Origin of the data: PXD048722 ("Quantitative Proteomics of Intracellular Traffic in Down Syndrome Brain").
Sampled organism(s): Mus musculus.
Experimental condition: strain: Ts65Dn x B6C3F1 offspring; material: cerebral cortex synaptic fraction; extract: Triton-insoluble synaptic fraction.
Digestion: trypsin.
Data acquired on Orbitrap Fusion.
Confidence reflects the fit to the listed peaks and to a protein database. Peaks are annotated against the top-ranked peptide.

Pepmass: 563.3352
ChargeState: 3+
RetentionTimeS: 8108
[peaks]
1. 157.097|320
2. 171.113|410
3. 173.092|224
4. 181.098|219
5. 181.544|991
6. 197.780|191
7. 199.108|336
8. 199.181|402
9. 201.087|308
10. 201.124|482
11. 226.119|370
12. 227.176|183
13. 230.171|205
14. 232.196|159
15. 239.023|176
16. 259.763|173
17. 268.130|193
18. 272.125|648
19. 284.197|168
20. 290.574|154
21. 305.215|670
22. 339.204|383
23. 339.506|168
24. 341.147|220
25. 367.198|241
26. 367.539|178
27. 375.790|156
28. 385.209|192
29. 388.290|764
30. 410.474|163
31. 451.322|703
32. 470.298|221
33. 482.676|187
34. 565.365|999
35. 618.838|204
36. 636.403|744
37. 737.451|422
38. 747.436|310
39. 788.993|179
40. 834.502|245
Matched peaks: 451.322 y1; 565.365 y2; 636.403 y3; 737.451 y4; 834.502 y5; 201.087 b2; 272.125 b3; 385.209 b4; 367.198 b4-H2O; 173.092 a2; 284.197 internal ILG; 305.215 tag ion
Top hit: EAALILGVSPTANK(tmtpro)
Match confidence: 99%
Chemical formula: C69[13C]7H131N17[15N]2O23
Calculated monoisotopic mass: 1686.9841 Da
Mass error: -0.2 ppm
Backbone bonds with an ion: 8 of 13
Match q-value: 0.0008
Protein: Mitochondrial import inner membrane translocase subunit TIM14 (Dnajc19, Q9CQV7)
Protein positions: 62-75
Order not shown by the fragments: E1-A2, I5-S9